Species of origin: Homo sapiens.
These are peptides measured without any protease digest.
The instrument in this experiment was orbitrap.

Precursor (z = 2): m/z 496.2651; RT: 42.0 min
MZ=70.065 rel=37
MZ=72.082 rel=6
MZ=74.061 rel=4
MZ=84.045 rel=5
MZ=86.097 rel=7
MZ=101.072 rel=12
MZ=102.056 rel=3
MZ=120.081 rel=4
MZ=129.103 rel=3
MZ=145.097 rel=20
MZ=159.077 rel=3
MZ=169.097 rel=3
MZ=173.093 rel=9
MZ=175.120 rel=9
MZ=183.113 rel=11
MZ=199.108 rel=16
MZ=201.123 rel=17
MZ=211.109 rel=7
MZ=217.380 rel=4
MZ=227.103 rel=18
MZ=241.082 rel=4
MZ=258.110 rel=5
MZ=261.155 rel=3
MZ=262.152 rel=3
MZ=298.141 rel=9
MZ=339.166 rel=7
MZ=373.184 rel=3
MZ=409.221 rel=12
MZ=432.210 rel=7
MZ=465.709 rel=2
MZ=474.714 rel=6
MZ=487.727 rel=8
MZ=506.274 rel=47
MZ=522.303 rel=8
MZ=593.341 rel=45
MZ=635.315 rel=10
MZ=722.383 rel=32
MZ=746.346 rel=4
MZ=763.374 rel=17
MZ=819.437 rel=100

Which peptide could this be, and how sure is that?
TAPEAIAYR (confidence 99%)

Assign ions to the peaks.
imm. P (70.065) | a1 (74.061) | imm. E-H2O (84.045) | imm. L/I (86.097) | imm. E (102.056) | a2 (145.097) | int(AP) (169.097) | b2 (173.093) | y1 (175.120) | int(PE-CO) (199.108) | int(PE) (227.103) | int(APE) (298.141) | y3 (409.221) | y4 (522.303) | y5 (593.341) | y6 (722.383) | y7 (819.437)

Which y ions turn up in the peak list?
y1, y3, y4, y5, y6 and y7.

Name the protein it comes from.
Ephrin type-A receptor 6 (EPHA6, Q9UF33), residues 843 to 851 (other genes whose proteins hold it: 3).